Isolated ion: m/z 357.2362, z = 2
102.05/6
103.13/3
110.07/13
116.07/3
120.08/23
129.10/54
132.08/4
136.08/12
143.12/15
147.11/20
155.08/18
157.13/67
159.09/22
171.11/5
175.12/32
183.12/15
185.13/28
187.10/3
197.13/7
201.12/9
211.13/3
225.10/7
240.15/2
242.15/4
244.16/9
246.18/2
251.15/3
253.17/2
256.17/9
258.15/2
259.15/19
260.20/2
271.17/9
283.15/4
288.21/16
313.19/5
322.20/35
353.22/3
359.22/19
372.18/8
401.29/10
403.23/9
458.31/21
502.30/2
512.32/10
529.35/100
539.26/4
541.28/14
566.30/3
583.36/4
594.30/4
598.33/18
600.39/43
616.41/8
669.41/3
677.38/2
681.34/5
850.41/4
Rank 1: IAGALLR, uncertain; IAAGIIR, outside chance; IAAGILR, outside chance; LAAGLLR, outside chance
Precursor neutral mass: 712.458 Da
Interpreted peaks for the first candidate: 157.13 [a_2] | 175.12 [y_1] | 185.13 [b_2] | 242.15 [b_3] | 288.21 [y_2] | 313.19 [b_4] | 401.29 [y_3] | 512.32 [y_5-NH3] | 529.35 [y_5] | 583.36 [y_6-NH3] | 600.39 [y_6]

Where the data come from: Protein digestion was performed with trypsin.